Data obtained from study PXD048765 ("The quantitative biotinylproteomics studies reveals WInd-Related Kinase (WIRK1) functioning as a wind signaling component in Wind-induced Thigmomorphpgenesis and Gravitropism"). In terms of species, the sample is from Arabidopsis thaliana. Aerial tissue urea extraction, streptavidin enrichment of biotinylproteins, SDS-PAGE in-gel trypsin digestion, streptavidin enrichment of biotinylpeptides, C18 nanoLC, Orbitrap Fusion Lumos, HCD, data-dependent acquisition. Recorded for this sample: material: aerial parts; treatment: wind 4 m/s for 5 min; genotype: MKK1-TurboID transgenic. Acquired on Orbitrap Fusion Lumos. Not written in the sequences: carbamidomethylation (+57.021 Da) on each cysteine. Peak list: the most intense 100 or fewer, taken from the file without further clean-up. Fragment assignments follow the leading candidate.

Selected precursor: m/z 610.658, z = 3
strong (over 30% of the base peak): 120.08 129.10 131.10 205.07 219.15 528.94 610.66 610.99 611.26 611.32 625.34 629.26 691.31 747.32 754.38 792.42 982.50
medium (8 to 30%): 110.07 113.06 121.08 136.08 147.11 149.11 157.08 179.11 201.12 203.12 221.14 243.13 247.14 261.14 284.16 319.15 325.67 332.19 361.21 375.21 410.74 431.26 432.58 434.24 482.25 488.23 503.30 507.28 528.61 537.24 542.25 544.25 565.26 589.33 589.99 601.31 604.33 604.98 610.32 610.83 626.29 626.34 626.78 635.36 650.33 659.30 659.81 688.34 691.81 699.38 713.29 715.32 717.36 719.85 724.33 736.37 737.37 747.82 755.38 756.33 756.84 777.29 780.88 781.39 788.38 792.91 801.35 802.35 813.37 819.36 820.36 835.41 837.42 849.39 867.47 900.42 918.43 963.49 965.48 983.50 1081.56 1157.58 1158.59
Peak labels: 110.07 imm H, 120.08 imm F, 201.12 y2-NH3, 219.15 a2, 247.14 b2, 325.67 b5 2+, 332.19 y3, 375.21 b6 2+, 431.26 y4, 434.24 y8 2+, 482.25 b8 2+, 503.30 b4, 528.61 y14 3+, 528.94 y14 3+ M+1, 589.33 prec-CH4SO 3+, 610.66 prec 3+, 610.99 prec 3+ M+1, 611.32 prec 3+ M+2, 625.34 y6, 626.34 y6 M+1, 650.33 b5, 719.85 y13-NH3 2+, 736.37 y7-H2O, 737.37 y7-NH3, 754.38 y7, 755.38 y7 M+1, 792.42 y14 2+, 792.91 y14 2+ M+1, 867.47 y8, 963.49 b8, 965.48 y9-NH3, 982.50 y9, 983.50 y9 M+1, 1081.56 y10
Top hit: FVKQM[Oxidation]VVDIEGHVNKA (confident)
Mods: oxidation on M5
Molecular formula: C81H132N22O24S
Residues the ladder does not order: F1-V2, K3-Q4, G11-H12, N14-A16